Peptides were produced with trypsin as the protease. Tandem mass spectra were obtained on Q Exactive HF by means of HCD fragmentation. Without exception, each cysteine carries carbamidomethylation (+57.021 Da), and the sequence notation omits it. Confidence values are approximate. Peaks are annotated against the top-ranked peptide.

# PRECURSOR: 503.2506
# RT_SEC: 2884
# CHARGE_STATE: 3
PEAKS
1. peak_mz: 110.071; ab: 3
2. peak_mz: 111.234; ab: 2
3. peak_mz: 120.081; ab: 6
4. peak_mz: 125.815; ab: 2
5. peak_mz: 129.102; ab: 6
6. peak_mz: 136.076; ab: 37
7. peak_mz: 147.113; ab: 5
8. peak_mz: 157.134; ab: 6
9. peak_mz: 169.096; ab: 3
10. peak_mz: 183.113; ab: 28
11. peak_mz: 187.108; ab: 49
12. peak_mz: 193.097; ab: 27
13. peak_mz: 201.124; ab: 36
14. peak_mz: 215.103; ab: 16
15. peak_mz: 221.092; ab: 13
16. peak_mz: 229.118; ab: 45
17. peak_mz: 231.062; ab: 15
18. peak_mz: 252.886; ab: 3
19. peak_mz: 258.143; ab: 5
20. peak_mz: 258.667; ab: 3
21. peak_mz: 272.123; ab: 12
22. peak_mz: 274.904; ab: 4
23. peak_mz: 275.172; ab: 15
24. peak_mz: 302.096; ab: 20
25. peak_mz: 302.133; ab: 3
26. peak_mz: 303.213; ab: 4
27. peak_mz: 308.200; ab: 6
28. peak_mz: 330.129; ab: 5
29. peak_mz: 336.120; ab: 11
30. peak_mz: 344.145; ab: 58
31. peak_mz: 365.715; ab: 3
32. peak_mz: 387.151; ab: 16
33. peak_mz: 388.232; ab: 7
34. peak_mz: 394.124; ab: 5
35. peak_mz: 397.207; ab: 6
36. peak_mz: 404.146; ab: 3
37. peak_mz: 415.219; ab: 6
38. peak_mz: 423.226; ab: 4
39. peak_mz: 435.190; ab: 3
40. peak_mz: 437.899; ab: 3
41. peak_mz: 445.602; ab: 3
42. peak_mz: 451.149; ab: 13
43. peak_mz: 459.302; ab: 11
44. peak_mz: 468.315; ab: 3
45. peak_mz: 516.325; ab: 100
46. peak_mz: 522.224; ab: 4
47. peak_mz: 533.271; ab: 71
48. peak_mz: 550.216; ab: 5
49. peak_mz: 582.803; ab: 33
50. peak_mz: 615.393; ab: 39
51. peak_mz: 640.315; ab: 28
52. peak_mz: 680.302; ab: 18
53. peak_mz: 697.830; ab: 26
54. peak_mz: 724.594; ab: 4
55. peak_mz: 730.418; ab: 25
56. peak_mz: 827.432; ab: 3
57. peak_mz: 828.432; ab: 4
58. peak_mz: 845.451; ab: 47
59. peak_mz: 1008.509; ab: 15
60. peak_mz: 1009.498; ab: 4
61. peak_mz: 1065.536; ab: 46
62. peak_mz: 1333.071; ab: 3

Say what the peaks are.
147.113 → y1
303.213 → y2
459.302 → y4
516.325 → y5
258.667 → y5++
615.393 → y6
308.200 → y6++
730.418 → y7
365.715 → y7++
845.451 → y8
423.226 → y8++
1008.509 → y9
1065.536 → y10
533.271 → y10++
582.803 → y11++
640.315 → y12++
697.830 → y13++
229.118 → b2
344.145 → b3
129.102 → y1-H2O
827.432 → y8-H2O
201.124 → a2
187.108 → internal DV-CO
193.097 → internal GY-CO
215.103 → internal DV
221.092 → internal GY
231.062 → internal DD
272.123 → internal DVG
330.129 → internal DDV
336.120 → internal GYD
387.151 → internal DDVG
394.124 → internal YDD
435.190 → internal DVGY
451.149 → internal GYDD
136.076 → immonium Y

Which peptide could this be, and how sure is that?
LDDVGYDDVGGVRK
Confidence: high, 99%